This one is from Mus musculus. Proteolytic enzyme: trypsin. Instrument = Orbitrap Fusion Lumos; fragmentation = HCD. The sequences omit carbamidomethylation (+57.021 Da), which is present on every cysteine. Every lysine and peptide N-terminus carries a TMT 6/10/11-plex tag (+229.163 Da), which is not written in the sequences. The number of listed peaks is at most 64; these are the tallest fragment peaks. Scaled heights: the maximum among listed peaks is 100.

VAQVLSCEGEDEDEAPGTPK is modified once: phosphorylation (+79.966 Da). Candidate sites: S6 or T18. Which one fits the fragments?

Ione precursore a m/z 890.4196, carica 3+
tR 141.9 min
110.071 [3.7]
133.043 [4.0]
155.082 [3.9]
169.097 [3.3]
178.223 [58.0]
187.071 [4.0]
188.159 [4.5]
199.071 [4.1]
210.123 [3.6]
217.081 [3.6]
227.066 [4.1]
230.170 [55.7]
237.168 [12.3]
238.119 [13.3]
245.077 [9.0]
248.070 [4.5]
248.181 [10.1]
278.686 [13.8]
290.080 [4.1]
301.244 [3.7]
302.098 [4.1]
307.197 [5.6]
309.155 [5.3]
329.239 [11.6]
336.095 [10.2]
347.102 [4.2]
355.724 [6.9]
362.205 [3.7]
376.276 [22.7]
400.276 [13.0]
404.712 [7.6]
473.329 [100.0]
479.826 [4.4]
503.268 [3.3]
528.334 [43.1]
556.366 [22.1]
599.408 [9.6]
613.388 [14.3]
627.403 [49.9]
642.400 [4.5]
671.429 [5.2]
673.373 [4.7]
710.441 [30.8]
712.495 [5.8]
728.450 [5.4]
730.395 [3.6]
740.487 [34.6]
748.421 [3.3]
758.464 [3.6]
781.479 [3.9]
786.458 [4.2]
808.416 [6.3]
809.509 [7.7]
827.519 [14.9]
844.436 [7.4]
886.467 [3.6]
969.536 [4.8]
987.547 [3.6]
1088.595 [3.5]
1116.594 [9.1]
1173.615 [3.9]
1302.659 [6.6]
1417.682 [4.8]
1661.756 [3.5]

T18 is the site: VAQVLSCEGEDEDEAPGT(+79.97)PK. y5++ at 404.712, b6 at 827.519 and b8 at 1116.594: consistent with T18, not with S6.

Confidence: high
Assignments:
- y2, 473.329
- whole tag, 230.170
- b4, 627.403
- b3, 528.334
- b5, 740.487
- y5-H3PO4, 710.441
- y1, 376.276
- y3-H3PO4, 556.366
- b6, 827.519
- y4-H3PO4, 613.388
- y3-H3PO4++, 278.686
- b2, 400.276
- y2++, 237.168
- b1, 329.239
- PGT(+79.97) internal, 336.095
- a4, 599.408
- b8, 1116.594
- ED internal, 245.077
- b6-H2O, 809.509
- y5++, 404.712
- y5-H3PO4++, 355.724
- b10, 1302.659
- y5, 808.416
- a5, 712.495
- y4-H3PO4++, 307.197
- b7-H2O, 969.536
- b11, 1417.682
- SC internal, 248.070
- CEG internal, 347.102
- ED-H2O internal, 227.066
- CE internal, 290.080
- GED internal, 302.098
- EG internal, 187.071
- imm C(cam), 133.043
- PG internal, 155.082
- b9, 1173.615
- y6-H3PO4, 781.479
- a1, 301.244
- b7, 987.547
- ED-CO internal, 217.081
- a8, 1088.595
- b13, 1661.756
- AP internal, 169.097